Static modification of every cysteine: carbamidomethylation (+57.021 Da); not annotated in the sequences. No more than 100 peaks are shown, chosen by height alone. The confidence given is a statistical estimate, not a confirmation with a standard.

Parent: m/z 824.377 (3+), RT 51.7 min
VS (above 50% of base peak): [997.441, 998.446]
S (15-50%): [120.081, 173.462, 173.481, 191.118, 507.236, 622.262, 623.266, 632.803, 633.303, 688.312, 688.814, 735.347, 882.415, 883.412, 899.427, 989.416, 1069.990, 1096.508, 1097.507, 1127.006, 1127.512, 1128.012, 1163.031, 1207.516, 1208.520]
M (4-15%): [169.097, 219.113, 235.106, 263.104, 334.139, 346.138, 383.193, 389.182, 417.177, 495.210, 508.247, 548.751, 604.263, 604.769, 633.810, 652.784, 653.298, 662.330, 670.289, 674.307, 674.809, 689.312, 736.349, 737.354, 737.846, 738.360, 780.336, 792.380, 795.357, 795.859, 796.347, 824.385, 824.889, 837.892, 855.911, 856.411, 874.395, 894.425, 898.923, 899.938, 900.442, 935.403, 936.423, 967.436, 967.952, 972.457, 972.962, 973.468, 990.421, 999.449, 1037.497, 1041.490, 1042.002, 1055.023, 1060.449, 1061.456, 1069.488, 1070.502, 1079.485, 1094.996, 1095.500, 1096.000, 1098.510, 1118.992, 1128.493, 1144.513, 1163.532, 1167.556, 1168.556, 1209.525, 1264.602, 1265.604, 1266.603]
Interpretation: FADGFM[Oxidation]IHSGQPAVDFIDCATR, probability 99%
Modifications: oxidation on M6
Formula: C108H159N29O34S2
Theoretical neutral mass: 2470.1046 Da
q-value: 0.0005
Species: Schizosaccharomyces japonicus
Precursor neutral mass: 2470.109 Da
Ions assigned: 507.236 -> y4, 622.262 -> y5, 735.347 -> y6, 882.415 -> y7, 997.441 -> y8, 1096.508 -> y9, 548.751 -> y9 2+, 1167.556 -> y10, 1264.602 -> y11, 632.803 -> y11 2+, 967.436 -> y17 2+, 1069.488 -> y19 2+, 1127.006 -> y20 2+, 219.113 -> b2, 334.139 -> b3, 935.403 -> b8, 1207.516 -> b11, 604.263 -> b11 2+, 652.784 -> b12 2+, 688.312 -> b13 2+, 737.846 -> b14 2+, 795.357 -> b15 2+, 1079.485 -> y9-NH3, 1037.497 -> y19-CH4SO 2+, 780.336 -> b7-H2O, 191.118 -> a2, 169.097 -> internal PA, 235.106 -> internal DF-CO, 263.104 -> internal DF, 383.193 -> internal PAVD, 120.081 -> immonium F, 604.769 -> b11 2+ iso1, 623.266 -> y5 iso1, 633.303 -> y11 2+ iso1, 633.810 -> y11 2+ iso2, 688.814 -> b13 2+ iso1, 689.312 -> b13 2+ iso2, 736.349 -> y6 iso1, 737.354 -> y6 iso2, 738.360 -> y6 iso3, 795.859 -> b15 2+ iso1, 883.412 -> y7 iso1, 998.446 -> y8 iso1, 999.449 -> y8 iso2, 1069.990 -> y19 2+ iso1, 1097.507 -> y9 iso1, 1098.510 -> y9 iso2, 1127.512 -> y20 2+ iso1, 1128.012 -> y20 2+ iso2, 1168.556 -> y10 iso1, 1208.520 -> b11 iso1, 1209.525 -> b11 iso2, 1265.604 -> y11 iso1, 1266.603 -> y11 iso2

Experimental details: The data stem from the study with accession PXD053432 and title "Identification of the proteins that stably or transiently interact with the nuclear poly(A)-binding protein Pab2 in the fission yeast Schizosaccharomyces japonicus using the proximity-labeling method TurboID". The sample under study is from Schizosaccharomyces japonicus. Cells lysed in RIPA buffer; biotinylated proteins captured on streptavidin beads, trypsin-digested, desalted on SOLAµ plates; label-free nanoLC-MS/MS (Easy-nLC 1200, 60-min C18 gradient) on Orbitrap Fusion; MaxQuant search. The sample: material: vegetative cells; genotype: parental strain (untagged); treatment: no bait (parental control); extract: streptavidin enrichment of biotinylated proteins. Enzyme used for proteolysis: trypsin. Acquisition: HCD on Orbitrap Fusion.